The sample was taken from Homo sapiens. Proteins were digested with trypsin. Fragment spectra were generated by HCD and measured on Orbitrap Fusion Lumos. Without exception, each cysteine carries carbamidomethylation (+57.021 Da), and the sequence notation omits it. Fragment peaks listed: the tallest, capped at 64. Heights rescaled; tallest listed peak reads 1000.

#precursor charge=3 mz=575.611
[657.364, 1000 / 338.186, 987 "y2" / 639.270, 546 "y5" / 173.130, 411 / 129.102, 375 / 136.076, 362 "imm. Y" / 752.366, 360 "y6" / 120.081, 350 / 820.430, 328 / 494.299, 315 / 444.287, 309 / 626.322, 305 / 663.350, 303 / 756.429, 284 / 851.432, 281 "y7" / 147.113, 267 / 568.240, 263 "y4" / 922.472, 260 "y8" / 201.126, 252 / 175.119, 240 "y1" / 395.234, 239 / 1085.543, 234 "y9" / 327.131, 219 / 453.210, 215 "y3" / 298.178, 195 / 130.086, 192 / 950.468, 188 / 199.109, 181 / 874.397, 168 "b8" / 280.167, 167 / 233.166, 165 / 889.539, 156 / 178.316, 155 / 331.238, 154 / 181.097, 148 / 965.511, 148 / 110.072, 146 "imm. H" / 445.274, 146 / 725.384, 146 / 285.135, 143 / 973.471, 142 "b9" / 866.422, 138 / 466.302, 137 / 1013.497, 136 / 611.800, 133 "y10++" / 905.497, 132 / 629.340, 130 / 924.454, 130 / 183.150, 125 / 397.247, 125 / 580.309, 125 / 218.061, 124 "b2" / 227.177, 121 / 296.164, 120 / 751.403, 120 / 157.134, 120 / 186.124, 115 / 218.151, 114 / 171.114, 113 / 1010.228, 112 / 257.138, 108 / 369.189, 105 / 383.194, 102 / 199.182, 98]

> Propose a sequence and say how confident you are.
GCTALHYAVLADDYR - very strong, 99%

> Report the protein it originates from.
Mitochondrial disaggregase (CLPB, Q9H078), residues 266 to 280.